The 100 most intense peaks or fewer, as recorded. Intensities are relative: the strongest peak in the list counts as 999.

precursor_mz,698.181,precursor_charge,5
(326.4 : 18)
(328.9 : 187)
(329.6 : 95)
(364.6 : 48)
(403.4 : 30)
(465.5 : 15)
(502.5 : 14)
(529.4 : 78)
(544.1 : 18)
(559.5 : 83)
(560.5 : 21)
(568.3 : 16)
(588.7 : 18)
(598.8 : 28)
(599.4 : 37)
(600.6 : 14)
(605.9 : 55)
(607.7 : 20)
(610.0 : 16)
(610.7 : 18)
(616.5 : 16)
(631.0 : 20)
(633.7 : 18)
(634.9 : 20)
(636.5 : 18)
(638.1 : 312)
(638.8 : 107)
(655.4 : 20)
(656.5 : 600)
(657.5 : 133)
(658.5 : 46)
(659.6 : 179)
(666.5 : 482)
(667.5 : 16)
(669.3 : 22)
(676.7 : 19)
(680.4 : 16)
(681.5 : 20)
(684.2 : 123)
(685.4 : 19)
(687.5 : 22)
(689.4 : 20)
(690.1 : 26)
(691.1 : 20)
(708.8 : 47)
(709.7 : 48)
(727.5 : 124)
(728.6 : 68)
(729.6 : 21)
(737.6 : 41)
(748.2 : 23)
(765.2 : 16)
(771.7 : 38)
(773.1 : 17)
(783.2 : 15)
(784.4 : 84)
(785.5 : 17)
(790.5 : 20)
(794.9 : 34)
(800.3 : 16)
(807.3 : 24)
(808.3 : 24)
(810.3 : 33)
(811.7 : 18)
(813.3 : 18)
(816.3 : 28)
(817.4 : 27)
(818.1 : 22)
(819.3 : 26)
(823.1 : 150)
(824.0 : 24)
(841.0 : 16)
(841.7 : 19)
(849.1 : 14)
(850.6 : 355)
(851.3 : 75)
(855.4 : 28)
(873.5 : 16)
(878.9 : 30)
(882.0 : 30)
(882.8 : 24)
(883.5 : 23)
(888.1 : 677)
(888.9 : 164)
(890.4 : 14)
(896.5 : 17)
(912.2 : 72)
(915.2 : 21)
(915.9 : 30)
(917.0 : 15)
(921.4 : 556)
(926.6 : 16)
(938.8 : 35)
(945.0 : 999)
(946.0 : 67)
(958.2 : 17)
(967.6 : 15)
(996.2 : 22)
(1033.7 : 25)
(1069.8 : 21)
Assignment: VVNPLGKPIDGKGDIDTQHSHPLEIVAPGVIDR, 90%
Elemental formula: C154H252N44O48
Intensity explained: 31%
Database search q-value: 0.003
Labelled peaks:
y6^2: 328.9
y5: 559.5
y5 iso1: 560.5
b13^2: 638.8
y6: 656.5
y6 iso1: 657.5
y7: 727.5
y7 iso1: 728.6
b24^3: 850.6
b25^3: 888.1
b10: 1033.7

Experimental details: Organisms in this study: Bathymodiolus thermophilus and Bathymodiolus azoricus. Conditions of this sample: material: gill tissue. Protein digestion was performed with trypsin. MS2 resolution: low (0.5 m/z tolerance).